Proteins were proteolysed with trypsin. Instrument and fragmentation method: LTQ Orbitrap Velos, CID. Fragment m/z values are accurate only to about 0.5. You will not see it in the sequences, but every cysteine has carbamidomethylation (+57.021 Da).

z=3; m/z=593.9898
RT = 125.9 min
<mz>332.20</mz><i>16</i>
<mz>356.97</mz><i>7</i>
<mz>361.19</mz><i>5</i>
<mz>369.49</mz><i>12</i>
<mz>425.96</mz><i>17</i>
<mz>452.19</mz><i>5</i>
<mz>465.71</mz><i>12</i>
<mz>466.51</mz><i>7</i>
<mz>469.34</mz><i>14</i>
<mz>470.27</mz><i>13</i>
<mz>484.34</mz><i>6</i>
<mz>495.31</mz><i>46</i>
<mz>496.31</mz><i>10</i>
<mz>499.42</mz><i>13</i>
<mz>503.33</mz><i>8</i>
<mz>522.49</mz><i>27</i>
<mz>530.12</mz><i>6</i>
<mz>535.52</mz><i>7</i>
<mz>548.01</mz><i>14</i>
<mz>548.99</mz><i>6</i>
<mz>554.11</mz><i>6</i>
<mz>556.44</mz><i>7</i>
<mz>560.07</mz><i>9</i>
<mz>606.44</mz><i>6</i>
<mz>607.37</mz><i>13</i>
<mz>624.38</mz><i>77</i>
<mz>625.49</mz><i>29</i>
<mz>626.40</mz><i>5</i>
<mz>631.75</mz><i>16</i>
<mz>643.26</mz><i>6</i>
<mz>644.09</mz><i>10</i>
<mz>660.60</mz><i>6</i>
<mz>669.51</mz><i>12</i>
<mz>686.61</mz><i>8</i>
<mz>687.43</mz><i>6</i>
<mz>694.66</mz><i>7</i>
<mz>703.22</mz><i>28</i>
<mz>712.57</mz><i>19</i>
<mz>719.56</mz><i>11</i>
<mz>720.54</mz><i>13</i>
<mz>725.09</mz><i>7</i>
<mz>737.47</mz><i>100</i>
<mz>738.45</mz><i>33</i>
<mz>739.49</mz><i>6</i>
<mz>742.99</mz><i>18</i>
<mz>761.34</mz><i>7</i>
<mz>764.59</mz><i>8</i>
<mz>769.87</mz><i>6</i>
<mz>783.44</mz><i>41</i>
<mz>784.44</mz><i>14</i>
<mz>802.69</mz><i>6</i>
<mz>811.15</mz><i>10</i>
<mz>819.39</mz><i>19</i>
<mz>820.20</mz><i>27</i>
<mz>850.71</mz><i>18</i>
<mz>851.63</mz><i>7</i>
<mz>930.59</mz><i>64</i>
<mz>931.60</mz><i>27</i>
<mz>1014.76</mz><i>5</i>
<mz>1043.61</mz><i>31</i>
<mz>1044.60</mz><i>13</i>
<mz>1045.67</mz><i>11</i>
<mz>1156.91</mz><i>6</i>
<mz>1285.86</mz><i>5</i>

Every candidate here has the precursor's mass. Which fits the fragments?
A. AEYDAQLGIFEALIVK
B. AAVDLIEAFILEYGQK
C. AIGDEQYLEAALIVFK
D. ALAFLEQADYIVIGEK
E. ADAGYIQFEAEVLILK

It is B, AAVDLIEAFILEYGQK.

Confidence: firm, 99%
Marked peaks:
* 737.47 = y6+
* 624.38 = y5+
* 930.59 = b9+
* 495.31 = y4+
* 783.44 = b8+
* 738.45 = y6+ isotope
* 1043.61 = b10+
* 625.49 = y5+ isotope
* 522.49 = b10++
* 931.60 = b9+ isotope
* 819.39 = y14++
* 712.57 = y12++ or b7+
* 425.96 = y7++
* 332.20 = y3+
* 784.44 = b8+ isotope
* 499.42 = y8++
* 1044.60 = b10+ isotope
* 607.37 = y5-NH3+
* 369.49 = y6++
* 465.71 = b9++
* 496.31 = y4+ isotope
* 725.09 = b13++
* 769.87 = y13++
* 606.44 = y5-H2O+
* 1285.86 = b12+